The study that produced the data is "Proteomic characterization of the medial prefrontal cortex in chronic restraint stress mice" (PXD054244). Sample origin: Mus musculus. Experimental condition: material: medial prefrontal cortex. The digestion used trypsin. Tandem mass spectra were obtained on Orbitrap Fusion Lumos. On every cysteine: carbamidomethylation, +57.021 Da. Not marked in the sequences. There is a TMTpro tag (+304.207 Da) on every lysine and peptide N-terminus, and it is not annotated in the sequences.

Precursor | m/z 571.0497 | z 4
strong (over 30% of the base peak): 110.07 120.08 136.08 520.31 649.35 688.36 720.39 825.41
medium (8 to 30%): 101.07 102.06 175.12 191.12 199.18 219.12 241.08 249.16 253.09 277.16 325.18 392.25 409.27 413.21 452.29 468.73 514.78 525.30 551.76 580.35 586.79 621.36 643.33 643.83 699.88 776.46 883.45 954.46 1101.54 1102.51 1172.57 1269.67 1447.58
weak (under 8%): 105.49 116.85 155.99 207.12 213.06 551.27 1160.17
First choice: SQEAYLLAFEHYVNHR
How sure: 99%
PTMs: only the fixed ones
Calculated monoisotopic mass: 2280.1612 Da
Mass error: +3.7 ppm
Matched intensity: 80%
Bond coverage: 13 of 15
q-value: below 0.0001
Protein match: Thyroid hormone receptor alpha (Thra, P63058)
Position in protein: 341-356
Taxon: Mus musculus
Neutral mass: 2280.170 Da
Order not fixed by the main ion series: V13-H15
What each peak is: [(101.07, "Imm-Q"), (102.06, "Imm-E"), (110.07, "Imm-H"), (120.08, "Imm-F"), (136.08, "Imm-Y"), (175.12, "y_1+"), (191.12, "int(AF-CO)"), (219.12, "int(AF)"), (249.16, "int(YL-CO)"), (277.16, "int(YL)"), (392.25, "b_1+"), (413.21, "y_6++"), (468.73, "y_7-H2O++"), (520.31, "b_2+"), (525.30, "y_4+"), (551.27, "y_8++"), (586.79, "y_9++"), (621.36, "a_3+"), (643.33, "y_10++"), (643.83, "y_10++ 13C"), (649.35, "b_3+"), (688.36, "y_5+"), (699.88, "y_11++"), (720.39, "b_4+"), (825.41, "y_6+"), (883.45, "b_5+"), (954.46, "y_7+"), (1101.54, "y_8+"), (1172.57, "y_9+")]